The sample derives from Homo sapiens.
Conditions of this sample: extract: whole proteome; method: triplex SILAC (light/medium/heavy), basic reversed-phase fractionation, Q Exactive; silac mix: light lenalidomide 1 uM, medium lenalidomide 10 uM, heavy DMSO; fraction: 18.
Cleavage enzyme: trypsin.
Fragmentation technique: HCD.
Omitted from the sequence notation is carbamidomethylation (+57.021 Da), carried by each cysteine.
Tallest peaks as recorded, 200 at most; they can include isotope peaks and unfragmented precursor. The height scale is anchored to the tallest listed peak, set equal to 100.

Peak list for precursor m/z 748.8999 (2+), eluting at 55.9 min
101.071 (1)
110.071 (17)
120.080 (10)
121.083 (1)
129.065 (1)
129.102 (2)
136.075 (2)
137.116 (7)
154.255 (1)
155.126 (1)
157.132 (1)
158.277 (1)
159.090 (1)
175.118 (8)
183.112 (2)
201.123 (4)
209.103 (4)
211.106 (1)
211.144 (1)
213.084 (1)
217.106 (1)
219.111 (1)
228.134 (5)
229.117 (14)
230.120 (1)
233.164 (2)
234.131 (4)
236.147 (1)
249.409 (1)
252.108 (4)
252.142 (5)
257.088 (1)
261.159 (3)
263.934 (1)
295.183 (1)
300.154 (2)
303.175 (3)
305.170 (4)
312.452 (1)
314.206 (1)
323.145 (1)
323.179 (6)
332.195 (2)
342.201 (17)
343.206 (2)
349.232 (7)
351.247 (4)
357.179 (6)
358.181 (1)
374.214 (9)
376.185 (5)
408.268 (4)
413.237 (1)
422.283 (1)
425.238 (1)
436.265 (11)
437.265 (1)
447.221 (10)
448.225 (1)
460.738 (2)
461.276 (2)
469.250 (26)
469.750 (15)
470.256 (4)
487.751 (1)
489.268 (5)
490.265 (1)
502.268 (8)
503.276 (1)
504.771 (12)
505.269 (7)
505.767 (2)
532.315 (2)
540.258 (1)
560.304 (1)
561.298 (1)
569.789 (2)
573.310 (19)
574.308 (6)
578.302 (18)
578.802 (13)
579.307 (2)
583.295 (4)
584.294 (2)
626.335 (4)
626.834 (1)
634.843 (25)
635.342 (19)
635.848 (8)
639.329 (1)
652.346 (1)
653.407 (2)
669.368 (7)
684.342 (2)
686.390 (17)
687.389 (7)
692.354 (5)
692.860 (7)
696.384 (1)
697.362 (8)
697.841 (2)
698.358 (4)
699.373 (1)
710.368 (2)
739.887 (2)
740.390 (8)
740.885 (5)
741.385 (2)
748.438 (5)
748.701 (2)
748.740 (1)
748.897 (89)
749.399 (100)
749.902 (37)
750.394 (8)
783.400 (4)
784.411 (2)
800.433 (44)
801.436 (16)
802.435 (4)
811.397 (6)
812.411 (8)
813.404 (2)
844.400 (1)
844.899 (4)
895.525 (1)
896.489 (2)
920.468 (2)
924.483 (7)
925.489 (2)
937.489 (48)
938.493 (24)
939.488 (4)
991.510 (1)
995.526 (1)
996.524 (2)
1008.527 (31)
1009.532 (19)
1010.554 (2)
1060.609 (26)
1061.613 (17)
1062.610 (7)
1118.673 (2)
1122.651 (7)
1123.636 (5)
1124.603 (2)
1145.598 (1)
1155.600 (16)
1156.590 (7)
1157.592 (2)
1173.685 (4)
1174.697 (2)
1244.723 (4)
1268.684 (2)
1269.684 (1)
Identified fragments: 101.071: imm(Q) | 110.071: imm(H) | 120.080: imm(F) | 121.083: imm(F) isotope | 175.118: y1 | 201.123: a2 | 209.103: AH internal | 211.106: b2-H2O | 219.111: FA internal | 228.134: NL internal | 229.117: b2 | 230.120: b2 isotope | 233.164: IF-CO internal | 252.108: HN internal | 261.159: IF internal | 303.175: y2 | 314.206: a3 | 323.145: AHN internal | 332.195: IFA internal | 342.201: b3 | 343.206: b3 isotope | 374.214: y3 | 376.185: DIF internal | 447.221: DIFA internal | 448.225: DIFA internal isotope | 460.738: y8-NH3++ | 461.276: a4 | 469.250: y8++ | 469.750: y8++ isotope | 470.256: y8++ 2nd isotope | 489.268: b4 | 502.268: y4 | 503.276: y4 isotope | 504.771: y9++ | 505.269: y9++ isotope | 505.767: y9++ 2nd isotope | 560.304: b5 | 569.789: y10-NH3++ | 573.310: y5 | 574.308: y5 isotope | 578.302: y10++ | 578.802: y10++ isotope | 579.307: y10++ 2nd isotope | 626.335: y11-NH3++ | 626.834: y11-NH3++ isotope | 634.843: y11++ | 635.342: y11++ isotope | 635.848: y11++ 2nd isotope | 669.368: y6-NH3 | 686.390: y6 | 687.389: y6 isotope | 692.354: y12++ | 692.860: y12++ isotope | 697.362: b6 | 739.887: precursor-H2O++ | 740.390: precursor-NH3++ | 740.885: precursor-NH3++ isotope | 741.385: precursor-NH3++ 2nd isotope | 748.897: precursor++ | 749.399: precursor++ isotope | 749.902: precursor++ 2nd isotope | 783.400: y7-NH3 | 800.433: y7 | 801.436: y7 isotope | 802.435: y7 2nd isotope | 811.397: b7 | 896.489: a8 | 920.468: y8-NH3 | 924.483: b8 | 925.489: b8 isotope | 937.489: y8 | 938.493: y8 isotope | 991.510: y9-NH3 | 995.526: b9 | 996.524: b9 isotope | 1008.527: y9 | 1009.532: y9 isotope | 1155.600: y10 | 1268.684: y11 | 1269.684: y11 isotope
Best hit: LDIFAHNLAQAQR [99%]
Mods: none
Error: -2.9 ppm
Explained intensity: 78%
Neutral mass: 1495.785 Da
Residues whose order the peaks leave open: none